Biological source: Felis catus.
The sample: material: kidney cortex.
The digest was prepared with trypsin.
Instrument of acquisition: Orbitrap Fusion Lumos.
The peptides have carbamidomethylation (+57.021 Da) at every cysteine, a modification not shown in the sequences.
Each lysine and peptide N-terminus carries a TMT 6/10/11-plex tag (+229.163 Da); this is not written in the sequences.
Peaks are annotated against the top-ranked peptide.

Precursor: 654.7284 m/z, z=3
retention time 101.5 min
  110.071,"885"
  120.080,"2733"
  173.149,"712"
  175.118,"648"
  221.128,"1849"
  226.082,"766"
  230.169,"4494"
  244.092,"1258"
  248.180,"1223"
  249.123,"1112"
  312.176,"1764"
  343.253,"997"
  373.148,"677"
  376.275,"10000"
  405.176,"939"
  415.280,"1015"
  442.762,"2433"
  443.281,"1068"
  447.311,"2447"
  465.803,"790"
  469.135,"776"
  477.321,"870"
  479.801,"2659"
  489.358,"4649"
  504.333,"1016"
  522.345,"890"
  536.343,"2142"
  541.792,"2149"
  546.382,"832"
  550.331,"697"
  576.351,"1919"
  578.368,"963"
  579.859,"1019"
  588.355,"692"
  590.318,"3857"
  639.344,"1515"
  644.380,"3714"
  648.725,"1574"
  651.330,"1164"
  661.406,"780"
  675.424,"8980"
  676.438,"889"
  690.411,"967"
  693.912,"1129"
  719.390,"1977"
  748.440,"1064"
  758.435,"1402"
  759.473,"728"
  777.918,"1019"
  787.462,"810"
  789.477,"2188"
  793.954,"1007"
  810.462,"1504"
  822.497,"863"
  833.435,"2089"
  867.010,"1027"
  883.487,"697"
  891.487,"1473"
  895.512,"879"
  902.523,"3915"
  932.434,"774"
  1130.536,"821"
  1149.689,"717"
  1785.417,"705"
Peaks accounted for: y1+ 376.275; y2+ 447.311; y3+ 576.351; y4+ 675.424; y10++ 810.462; b1+ 343.253; b3++ 415.280; b4++ 479.801; b5++ 536.343; b6++ 579.859; b7++ 644.380; b8++ 693.912; b9++ 758.435; b10++ 793.954; precursor-H2O+++ 648.725; intact tag 230.169
Ranked matches:
1. LKEELSEVEAK - 99%
Mods: only the fixed ones
Molecular formula: C79[13C]12H155N16[15N]3O27
Explained intensity: 42%
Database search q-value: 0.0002
Precursor neutral mass: 1961.163 Da
Residues whose order the peaks leave open: K2-E3